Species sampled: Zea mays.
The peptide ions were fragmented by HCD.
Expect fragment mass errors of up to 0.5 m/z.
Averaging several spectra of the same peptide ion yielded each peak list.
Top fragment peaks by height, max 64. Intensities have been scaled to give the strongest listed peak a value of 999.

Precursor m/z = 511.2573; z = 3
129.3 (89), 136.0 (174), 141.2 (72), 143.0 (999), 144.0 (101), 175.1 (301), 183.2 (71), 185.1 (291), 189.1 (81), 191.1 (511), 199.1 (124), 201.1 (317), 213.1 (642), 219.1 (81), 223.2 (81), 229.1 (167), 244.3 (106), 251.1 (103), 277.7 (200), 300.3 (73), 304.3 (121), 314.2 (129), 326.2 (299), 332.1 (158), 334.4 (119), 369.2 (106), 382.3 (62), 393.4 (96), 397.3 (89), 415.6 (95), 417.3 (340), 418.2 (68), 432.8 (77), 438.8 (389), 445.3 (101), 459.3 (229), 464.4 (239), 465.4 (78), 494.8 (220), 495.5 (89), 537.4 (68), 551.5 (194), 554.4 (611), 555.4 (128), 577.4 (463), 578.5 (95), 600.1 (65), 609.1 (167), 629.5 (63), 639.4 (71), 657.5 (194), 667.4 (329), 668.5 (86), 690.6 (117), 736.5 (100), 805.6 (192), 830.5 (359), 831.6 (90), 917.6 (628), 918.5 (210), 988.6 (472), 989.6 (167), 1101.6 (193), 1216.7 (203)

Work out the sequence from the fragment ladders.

Taking the precursor at m/z 511.2573 with its charge of 3+, we get a neutral mass of 1530.750 Da.

y ladder, read from the C-terminal end, beginning with water plus a proton (19.018):
y1 175.1: +156.1 = R
y2 304.3: +129.2 = E
y3 417.3: +113.0 = L/I
y4 554.4: +137.1 = H
y5 667.4: +113.0 = L/I
y6 830.5: +163.1 = Y
y7 917.6: +87.1 = S
y8 988.6: +71.0 = A
y9 1101.6: +113.0 = L/I
y10 1216.7: +115.1 = D
From the final y ion to the full peptide (MH+): 315.1 = a gap that fits E + W (order open)

Combined: <gap 315.1>DLASYLHLER. These steps give only the mass of each gap. Each L may be isoleucine.

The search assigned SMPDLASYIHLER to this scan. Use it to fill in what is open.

SMP accounts for the 315.1 gap (calc. 315.125).
The peptide's calculated mass is 1530.750 Da.

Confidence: very strong
Assigned peaks: {"175.1": "y1", "304.3": "y2", "417.3": "y3", "554.4": "y4", "667.4": "y5", "334.4": "y5^2", "830.5": "y6", "917.6": "y7", "459.3": "y7^2", "988.6": "y8", "494.8": "y8^2", "1101.6": "y9", "551.5": "y9^2", "1216.7": "y10", "609.1": "y10^2", "657.5": "y11^2", "438.8": "y11^3", "219.1": "b2", "537.4": "y4-17", "201.1": "b2-18", "191.1": "a2", "277.7": "y4^2 or y6^3", "136.0": "immonium Y", "418.2": "y3+i", "555.4": "y4+i", "668.5": "y5+i", "831.6": "y6+i", "918.5": "y7+i", "989.6": "y8+i"}